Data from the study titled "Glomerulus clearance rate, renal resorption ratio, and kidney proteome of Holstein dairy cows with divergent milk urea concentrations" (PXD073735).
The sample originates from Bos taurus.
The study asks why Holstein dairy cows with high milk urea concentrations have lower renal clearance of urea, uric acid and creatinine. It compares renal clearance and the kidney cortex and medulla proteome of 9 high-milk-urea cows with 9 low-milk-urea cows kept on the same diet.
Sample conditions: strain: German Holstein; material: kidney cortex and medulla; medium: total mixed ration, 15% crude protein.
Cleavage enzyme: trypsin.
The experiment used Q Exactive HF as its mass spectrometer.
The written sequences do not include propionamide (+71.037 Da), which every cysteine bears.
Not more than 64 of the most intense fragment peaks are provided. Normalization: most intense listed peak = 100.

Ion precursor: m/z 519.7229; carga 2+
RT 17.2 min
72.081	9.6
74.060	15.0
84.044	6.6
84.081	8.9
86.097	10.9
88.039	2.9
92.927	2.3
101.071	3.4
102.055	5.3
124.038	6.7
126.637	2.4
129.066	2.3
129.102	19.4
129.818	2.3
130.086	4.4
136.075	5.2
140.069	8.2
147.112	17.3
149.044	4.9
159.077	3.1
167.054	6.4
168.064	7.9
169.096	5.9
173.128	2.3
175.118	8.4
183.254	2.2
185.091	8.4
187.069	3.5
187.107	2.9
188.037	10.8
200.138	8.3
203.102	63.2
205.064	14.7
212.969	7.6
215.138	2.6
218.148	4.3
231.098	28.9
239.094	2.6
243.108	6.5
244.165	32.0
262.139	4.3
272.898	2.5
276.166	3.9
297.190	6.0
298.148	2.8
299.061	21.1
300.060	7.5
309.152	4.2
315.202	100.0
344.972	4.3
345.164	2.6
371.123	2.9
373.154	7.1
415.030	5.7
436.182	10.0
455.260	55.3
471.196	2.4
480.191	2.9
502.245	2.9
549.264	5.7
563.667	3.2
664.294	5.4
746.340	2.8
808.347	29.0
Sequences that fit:
#1 TEGSDLCDK - 0.99
PTMs: only the fixed ones
Molecular formula: C40H67N11O19S
Calculated mass: 1037.4335 Da
Precursor mass error: -2.2 ppm
Explained intensity: 36%
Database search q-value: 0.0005
Source protein: Dolichyl-diphosphooligosaccharide--protein glycosyltransferase subunit 1 (RPN1, A0AAA9TFB6)
Location: 634-642
Residues the ladder does not order: T1-E2, G3-S4
Peak identities:
- 74.060: a(1)
- 84.044: imm. E-H2O
- 84.081: imm. K-NH3
- 86.097: imm. L/I
- 88.039: imm. D
- 102.055: imm. E
- 129.102: y(1)-H2O
- 130.086: y(1)-NH3
- 147.112: y(1)
- 203.102: a(2)
- 231.098: b(2)
- 262.139: y(2)
- 436.182: y(3)
- 549.264: y(4)
- 664.294: y(5)
- 808.347: y(7)